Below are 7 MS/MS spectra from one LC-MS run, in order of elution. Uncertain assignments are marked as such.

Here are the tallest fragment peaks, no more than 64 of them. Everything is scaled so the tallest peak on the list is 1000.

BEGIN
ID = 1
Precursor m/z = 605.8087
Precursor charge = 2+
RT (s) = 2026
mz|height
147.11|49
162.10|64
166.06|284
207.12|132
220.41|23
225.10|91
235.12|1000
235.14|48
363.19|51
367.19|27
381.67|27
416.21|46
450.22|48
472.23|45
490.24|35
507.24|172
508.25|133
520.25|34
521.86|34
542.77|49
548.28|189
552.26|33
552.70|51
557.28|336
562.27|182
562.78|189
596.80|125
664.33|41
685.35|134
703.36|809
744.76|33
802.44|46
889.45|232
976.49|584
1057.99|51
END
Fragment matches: 147.11 y1+ | 363.19 y3+ | 450.22 y4+ | 507.24 y5+ | 703.36 y7+ | 889.45 y9+ | 976.49 y10+ | 557.28 y11++ | 235.12 b2+ | 508.25 b5+ | 685.35 y7-H2O+ | 548.28 y11-H2O++ | 490.24 b5-H2O+ | 207.12 a2+ | 596.80 precursor-H2O++ | 225.10 internal HS
Top hit: PHSSVPVGSSEK (near certain)
Mass error: +3.2 ppm
Precursor neutral mass: 1209.603 Da

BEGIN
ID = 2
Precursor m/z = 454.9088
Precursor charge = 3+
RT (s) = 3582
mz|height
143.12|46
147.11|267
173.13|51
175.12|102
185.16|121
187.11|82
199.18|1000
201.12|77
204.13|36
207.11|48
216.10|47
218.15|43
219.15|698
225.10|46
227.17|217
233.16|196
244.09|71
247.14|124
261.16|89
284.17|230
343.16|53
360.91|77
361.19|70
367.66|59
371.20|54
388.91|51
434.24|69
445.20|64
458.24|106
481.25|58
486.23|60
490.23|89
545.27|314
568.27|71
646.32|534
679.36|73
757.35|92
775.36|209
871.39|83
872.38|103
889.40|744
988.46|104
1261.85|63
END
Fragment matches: 147.11 y1+ | 284.17 y2+ | 371.20 y3+ | 458.24 y4+ | 545.27 y5+ | 646.32 y6+ | 775.36 y7+ | 889.40 y8+ | 445.20 y8++ | 988.46 y9+ | 568.27 y10++ | 227.17 b2+ | 757.35 y7-H2O+ | 871.39 y8-H2O+ | 872.38 y8-NH3+ | 486.23 y9-NH3++ | 199.18 a2+ | 216.10 internal NE-CO | 219.15 internal FV-CO | 225.10 internal SH | 233.16 internal IF-CO | 244.09 internal NE | 247.14 internal FV | 261.16 internal IF | 343.16 internal VNE
Top hit: IIFVNETSSSHK via the M+1 peak (near certain)
Precursor neutral mass: 1361.705 Da (M+1 peak)

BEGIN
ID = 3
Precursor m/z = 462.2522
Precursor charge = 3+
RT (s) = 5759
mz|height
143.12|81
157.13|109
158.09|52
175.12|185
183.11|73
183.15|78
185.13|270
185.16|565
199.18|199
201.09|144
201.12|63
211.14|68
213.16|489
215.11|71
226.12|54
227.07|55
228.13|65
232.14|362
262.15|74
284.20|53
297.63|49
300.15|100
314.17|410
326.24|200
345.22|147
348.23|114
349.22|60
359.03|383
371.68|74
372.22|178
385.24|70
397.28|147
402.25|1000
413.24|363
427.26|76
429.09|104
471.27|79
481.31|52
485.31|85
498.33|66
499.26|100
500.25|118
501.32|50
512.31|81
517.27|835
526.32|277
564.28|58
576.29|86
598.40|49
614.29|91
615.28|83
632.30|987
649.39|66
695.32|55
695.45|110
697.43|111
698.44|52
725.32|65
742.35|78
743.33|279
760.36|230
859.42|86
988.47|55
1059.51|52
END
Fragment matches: 175.12 y1+ | 232.14 y2+ | 345.22 y3+ | 402.25 y4+ | 517.27 y5+ | 632.30 y6+ | 760.36 y7+ | 859.42 y8+ | 988.47 y9+ | 1059.51 y10+ | 213.16 b2+ | 326.24 b3+ | 397.28 b4+ | 526.32 b5+ | 158.09 y1-NH3+ | 215.11 y2-NH3+ | 500.25 y5-NH3+ | 614.29 y6-H2O+ | 742.35 y7-H2O+ | 743.33 y7-NH3+ | 371.68 y7-H2O++ | 185.16 a2+ | 498.33 a5+ | 157.13 internal LA-CO | 185.13 internal LA | 201.09 internal AE | 228.13 internal VQ | 284.20 internal VLA | 300.15 internal AEV | 314.17 internal LAE | 413.24 internal VLAE
Top hit: IVLAEVQDN[+0.9840]GIGR (near certain)
Mass error: -0.7 ppm
Precursor neutral mass: 1383.735 Da

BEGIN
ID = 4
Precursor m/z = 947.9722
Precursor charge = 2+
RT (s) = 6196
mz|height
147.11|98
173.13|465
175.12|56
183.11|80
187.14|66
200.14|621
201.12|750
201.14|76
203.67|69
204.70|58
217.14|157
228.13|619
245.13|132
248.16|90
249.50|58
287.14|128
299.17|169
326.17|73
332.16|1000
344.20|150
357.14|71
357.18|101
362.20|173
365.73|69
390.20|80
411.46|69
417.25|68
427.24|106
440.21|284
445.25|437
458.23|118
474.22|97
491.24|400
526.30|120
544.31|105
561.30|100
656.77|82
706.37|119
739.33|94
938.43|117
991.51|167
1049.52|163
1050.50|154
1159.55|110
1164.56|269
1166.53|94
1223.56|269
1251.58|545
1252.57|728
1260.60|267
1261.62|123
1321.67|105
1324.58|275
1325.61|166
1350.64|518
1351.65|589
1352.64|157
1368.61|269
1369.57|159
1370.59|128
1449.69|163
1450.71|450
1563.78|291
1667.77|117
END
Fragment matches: 147.11 y1+ | 248.16 y2+ | 362.20 y3+ | 491.24 y4+ | 1049.52 y9+ | 1251.58 y11+ | 1350.64 y12+ | 1449.69 y13+ | 201.12 b2+ | 332.16 b3+ | 445.25 b4+ | 544.31 b5+ | 474.22 y4-NH3+ | 183.11 b2-H2O+ | 427.24 b4-H2O+ | 526.30 b5-H2O+ | 173.13 a2+ | 417.25 a4+ | 344.20 internal VMI | 357.18 internal IEN | 458.23 internal TIEN | 1351.65 y12+ isotope | 1450.71 y13+ isotope
Top hit: TVMIVVSDSQETIENTK via the M+1 peak (likely); else TVMIVVSDSQ[+0.9840]ETIENTK (long shot)
Precursor neutral mass: 1893.930 Da (M+1 peak)

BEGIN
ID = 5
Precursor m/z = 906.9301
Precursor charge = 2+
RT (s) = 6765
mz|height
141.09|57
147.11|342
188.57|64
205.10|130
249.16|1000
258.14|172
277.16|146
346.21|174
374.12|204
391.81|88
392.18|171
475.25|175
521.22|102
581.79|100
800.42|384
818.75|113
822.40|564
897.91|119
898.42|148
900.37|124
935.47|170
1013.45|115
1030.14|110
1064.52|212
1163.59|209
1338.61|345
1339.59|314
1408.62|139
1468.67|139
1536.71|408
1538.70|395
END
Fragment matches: 147.11 y1+ | 346.21 y3+ | 475.25 y4+ | 800.42 y7+ | 1064.52 y9+ | 1163.59 y10+ | 1536.71 y13+ | 277.16 b2+ | 392.18 b3+ | 521.22 b4+ | 900.37 b7+ | 1013.45 b8+ | 1338.61 b11+ | 1538.70 b13+ | 258.14 y2-NH3+ | 249.16 a2+ | 897.91 precursor-H2O++ | 898.42 precursor-NH3++ | 374.12 internal DEE
Top hit: YIDEEVEIPLDEAQK with a sodium ion in place of a proton (+21.982 Da) (unlocalised) (very likely)
Precursor neutral mass: 1811.846 Da

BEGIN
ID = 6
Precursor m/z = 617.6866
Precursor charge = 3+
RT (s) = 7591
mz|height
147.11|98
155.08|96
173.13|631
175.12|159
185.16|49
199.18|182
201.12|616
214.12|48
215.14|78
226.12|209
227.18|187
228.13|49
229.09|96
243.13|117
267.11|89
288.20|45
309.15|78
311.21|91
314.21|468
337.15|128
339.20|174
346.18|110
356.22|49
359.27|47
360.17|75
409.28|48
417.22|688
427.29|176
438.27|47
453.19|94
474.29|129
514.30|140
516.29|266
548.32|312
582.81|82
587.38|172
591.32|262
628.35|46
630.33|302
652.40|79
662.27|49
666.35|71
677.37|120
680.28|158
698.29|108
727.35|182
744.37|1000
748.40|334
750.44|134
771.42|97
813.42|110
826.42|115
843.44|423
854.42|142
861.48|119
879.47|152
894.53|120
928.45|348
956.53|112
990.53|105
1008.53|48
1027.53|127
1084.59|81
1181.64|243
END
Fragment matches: 175.12 y1+ | 346.18 y3+ | 417.22 y4+ | 516.29 y5+ | 630.33 y6+ | 744.37 y7+ | 843.44 y8+ | 956.53 y9+ | 1084.59 y11+ | 1181.64 y12+ | 591.32 y12++ | 201.12 b2+ | 314.21 b3+ | 427.29 b4+ | 894.53 b9+ | 727.35 y7-NH3+ | 826.42 y8-NH3+ | 582.81 y12-NH3++ | 409.28 b4-H2O+ | 173.13 a2+ | 155.08 internal PG | 199.18 internal LI-CO | 214.12 internal VN | 215.14 internal LE-CO | 226.12 internal PGA | 227.18 internal LI | 229.09 internal NN | 243.13 internal LE | 339.20 internal PGAL | 356.22 internal ILE | 438.27 internal PGALV
Top hit: TVLILEPGALVNNVANGR via the M+1 peak (near certain)
Precursor neutral mass: 1850.038 Da (M+1 peak)

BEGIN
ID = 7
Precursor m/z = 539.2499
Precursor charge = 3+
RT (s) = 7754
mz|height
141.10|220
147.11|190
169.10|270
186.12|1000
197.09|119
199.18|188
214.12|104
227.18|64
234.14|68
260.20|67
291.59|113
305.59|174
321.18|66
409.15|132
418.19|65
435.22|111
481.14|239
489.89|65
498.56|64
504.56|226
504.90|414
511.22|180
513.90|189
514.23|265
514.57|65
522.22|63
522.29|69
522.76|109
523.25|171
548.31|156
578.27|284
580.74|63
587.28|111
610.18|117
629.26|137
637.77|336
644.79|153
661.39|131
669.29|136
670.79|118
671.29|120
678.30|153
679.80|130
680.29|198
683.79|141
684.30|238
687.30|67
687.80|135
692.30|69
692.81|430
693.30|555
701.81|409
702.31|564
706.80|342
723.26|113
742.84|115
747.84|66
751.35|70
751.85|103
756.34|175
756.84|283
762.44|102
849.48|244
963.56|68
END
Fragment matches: 147.11 y1+ | 234.14 y2+ | 321.18 y3+ | 435.22 y4+ | 548.31 y5+ | 661.39 y6+ | 762.44 y7+ | 644.79 y11++ | 701.81 y12++ | 751.35 y13++ | 214.12 b2+ | 481.14 b4+ | 610.18 b5+ | 723.26 b6+ | 418.19 y4-NH3+ | 692.81 y12-H2O++ | 693.30 y12-NH3++ | 197.09 b2-NH3+ | 186.12 a2+ | 702.31 y12++ isotope | 751.85 y13++ isotope
Top hit: NVNDELMTLLNSSK plus a calcium ion in place of two protons (+37.947 Da), site not determined (very likely)
Precursor neutral mass: 1614.728 Da

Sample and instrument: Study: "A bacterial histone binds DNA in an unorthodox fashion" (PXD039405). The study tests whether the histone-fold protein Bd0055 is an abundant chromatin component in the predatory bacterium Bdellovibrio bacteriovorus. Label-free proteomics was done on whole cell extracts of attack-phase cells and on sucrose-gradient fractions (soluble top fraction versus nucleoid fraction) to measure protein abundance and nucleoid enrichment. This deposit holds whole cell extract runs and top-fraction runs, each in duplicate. Protease used: trypsin. Fragmented by HCD.